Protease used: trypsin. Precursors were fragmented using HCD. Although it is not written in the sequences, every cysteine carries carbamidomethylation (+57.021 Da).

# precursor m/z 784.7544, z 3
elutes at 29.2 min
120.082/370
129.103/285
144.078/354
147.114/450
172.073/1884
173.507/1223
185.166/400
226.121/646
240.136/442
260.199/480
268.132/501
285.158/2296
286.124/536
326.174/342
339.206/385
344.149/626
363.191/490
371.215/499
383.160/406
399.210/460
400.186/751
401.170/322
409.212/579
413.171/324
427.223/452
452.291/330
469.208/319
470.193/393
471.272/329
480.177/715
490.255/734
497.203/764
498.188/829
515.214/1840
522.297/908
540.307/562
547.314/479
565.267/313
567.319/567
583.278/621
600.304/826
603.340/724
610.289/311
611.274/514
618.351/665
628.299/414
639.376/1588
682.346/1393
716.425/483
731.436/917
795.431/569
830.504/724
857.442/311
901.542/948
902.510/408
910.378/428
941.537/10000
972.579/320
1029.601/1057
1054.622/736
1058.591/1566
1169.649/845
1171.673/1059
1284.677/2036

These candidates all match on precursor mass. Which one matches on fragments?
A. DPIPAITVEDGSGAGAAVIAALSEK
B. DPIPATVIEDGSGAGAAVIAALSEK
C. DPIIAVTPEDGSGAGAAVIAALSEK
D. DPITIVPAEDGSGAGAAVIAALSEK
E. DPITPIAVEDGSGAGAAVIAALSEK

Selected: D, DPITIVPAEDGSGAGAAVIAALSEK. How many b and y ions does each candidate match? 10 for A, 10 for B, 10 for C, 14 for D and 11 for E.

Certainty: very strong, 99%
Explained peaks:
129.103 y1-H2O
147.114 y1
326.174 b3
363.191 y3
409.212 b4-H2O
413.171 internal PAED
427.223 b4
470.193 internal PAEDG
522.297 b5-H2O
540.307 b5
547.314 y5
618.351 y6
639.376 b6
731.436 y7
830.504 y8
857.442 y19++
901.542 y9
972.579 y10
1029.601 y11